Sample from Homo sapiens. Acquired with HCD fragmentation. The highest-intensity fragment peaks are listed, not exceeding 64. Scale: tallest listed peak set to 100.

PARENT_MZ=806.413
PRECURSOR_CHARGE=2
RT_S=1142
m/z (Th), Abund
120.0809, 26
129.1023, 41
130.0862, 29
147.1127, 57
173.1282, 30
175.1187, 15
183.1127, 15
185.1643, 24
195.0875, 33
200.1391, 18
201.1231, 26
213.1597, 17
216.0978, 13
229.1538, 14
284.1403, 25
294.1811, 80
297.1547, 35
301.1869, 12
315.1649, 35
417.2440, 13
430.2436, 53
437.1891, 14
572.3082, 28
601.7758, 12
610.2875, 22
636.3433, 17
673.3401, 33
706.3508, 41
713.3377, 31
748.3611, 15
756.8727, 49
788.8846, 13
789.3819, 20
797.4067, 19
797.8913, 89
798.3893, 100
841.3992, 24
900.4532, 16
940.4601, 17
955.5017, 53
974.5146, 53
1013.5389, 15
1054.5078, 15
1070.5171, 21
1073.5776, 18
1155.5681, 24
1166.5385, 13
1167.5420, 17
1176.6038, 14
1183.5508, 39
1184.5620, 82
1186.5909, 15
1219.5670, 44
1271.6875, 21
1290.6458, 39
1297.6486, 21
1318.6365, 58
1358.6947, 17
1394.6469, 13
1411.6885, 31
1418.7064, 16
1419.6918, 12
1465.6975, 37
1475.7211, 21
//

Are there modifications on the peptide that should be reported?
Modifications to report: none.

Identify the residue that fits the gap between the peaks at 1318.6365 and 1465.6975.
For a gap of 147.0610, the match is phenylalanine (F), with residue mass 147.0684.

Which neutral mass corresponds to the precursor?
1610.811 Da, obtained as 2 × (m/z − 1.00728).

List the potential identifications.
VTNLNDYRENVFK
Estimated confidence: near certain, 99%

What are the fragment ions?
147.11 = y1, 294.18 = y2, 955.50 = y7, 1070.52 = y8, 1184.56 = y9, 1297.65 = y10, 1411.69 = y11, 706.35 = y11^2, 756.87 = y12^2, 201.12 = b2, 315.16 = b3, 1219.57 = b10, 610.29 = b10^2, 1318.64 = b11, 1465.70 = b12, 129.10 = y1-H2O, 130.09 = y1-NH3, 1167.54 = y9-NH3, 748.36 = y12-NH3^2, 183.11 = b2-H2O, 297.15 = b3-H2O, 601.78 = b10-NH3^2, 173.13 = a2, 1290.65 = a11, 797.41 = precursor-H2O^2, 797.89 = precursor-NH3^2, 216.10 = internal TN, 120.08 = immonium F, 798.39 = precursor-NH3^2 iso1

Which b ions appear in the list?
b2, b3, b10, b11 and b12.

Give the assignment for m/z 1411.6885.
The identity of the m/z 1411.6885 peak is y11: the last 11 residues (NLNDYRENVFK), charge 1+.

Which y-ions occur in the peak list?
y1, y2, y7, y8, y9, y10, y11 and y12.

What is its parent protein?
Acidic leucine-rich nuclear phosphoprotein 32 family member A (ANP32A, P39687), residues 125 to 137.